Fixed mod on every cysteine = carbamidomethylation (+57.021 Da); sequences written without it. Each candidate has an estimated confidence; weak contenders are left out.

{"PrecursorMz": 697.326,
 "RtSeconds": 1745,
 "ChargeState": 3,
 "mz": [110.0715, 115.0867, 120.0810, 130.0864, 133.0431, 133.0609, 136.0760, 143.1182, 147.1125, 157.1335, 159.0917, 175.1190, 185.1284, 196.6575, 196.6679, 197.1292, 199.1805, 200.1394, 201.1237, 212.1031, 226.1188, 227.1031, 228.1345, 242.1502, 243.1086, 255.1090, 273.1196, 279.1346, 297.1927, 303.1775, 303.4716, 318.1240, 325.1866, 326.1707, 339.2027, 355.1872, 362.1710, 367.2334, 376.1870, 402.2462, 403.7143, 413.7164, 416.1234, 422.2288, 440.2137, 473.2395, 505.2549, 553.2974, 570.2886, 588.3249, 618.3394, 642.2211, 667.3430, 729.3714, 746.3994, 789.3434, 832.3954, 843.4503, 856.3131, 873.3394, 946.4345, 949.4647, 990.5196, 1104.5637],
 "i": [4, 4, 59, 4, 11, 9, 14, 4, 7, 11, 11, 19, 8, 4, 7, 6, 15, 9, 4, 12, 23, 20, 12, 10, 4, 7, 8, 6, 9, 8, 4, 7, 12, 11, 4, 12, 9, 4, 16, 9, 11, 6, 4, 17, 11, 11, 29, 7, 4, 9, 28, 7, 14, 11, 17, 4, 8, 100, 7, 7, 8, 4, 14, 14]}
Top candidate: EGSCPQ(+0.98)VNINFPQLGLCR
Reliability: 0.75
Other candidates: EGSCPQVN(+0.98)INFPQLGLCR (0.15)
Same sequence; the site is what is uncertain.
From protein: WAP four-disulfide core domain protein 2 (WFDC2, Q14508); Position in protein: 77-94
Peak annotations (first sequence): y7+ 843.4503 | imm F 120.0810 | y4+ 505.2549 | y5+ 618.3394 | PQ internal 226.1188 | PQ(+0.98) internal 227.1031 | y1+ 175.1190 | y6+ 746.3994 | y7++ 422.2288 | PQ(+0.98)VNIN internal 667.3430 | y8+ 990.5196 | y9+ 1104.5637 | NI internal 228.1345 | imm C(cam) 133.0431 | PQ(+0.98)V internal 326.1707 | y6-NH3+ 729.3714 | PQ(+0.98)VN internal 440.2137 | QL internal 242.1502 | NI-CO internal 200.1394 | b8+ 873.3394 | b6-H2O+ 642.2211 | b8-NH3+ 856.3131 | PQ(+0.98)VNI internal 553.2974 | y2-NH3+ 318.1240 | y7-NH3++ 413.7164 | b4-H2O+ 416.1234 | PQL internal 339.2027

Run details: Organism: Homo sapiens. Recorded for this sample: material: sputum. Proteolysis was carried out with trypsin. Measured on Q Exactive HF.